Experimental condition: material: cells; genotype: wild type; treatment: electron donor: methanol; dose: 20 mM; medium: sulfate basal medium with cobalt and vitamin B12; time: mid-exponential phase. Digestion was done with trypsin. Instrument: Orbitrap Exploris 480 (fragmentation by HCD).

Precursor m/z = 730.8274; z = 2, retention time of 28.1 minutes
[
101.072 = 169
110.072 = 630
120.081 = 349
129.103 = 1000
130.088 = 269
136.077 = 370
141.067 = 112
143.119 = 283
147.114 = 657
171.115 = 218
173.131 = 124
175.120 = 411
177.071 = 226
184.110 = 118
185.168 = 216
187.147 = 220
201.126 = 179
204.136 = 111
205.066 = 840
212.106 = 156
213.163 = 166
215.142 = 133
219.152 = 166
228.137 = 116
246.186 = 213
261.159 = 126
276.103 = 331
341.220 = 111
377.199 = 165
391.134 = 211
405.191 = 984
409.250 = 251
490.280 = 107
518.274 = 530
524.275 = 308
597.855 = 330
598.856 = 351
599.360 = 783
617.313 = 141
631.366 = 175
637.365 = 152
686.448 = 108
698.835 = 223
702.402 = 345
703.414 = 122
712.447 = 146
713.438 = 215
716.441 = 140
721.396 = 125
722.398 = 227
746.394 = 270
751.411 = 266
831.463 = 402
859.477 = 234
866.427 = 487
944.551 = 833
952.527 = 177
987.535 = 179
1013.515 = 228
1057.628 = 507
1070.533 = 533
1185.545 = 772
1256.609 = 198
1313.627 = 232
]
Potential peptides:
* M[+15.9949]GADGFDNLDYVK (confident)
Modifications: oxidation on M1
Chemical formula: C63H93N15O23S
Theoretical neutral mass: 1459.6289 Da
Precursor error: +7.7 ppm
Share of listed intensity explained: 43%
Bonds covered: 12 of 12
Protein: Branched chain amino acid ABC transporter substrate-binding protein (C3Y92_10800, A0A4P6HKD2)
Neutral mass: 1459.640 Da
Fragment matches:
147.114,y1
246.186,y2
409.250,y3
524.275,y4
637.365,y5
751.411,y6
866.427,y7
1013.515,y8
1070.533,y9
1185.545,y10
1256.609,y11
1313.627,y12
205.066,b2
276.103,b3
391.134,b4
129.103,y1-H2O
130.088,y1-NH3
141.067,b2-CH4SO
212.106,b3-CH4SO
177.071,a2
698.835,precursor-CH4SO++
120.081,imm(F)
136.077,imm(Y)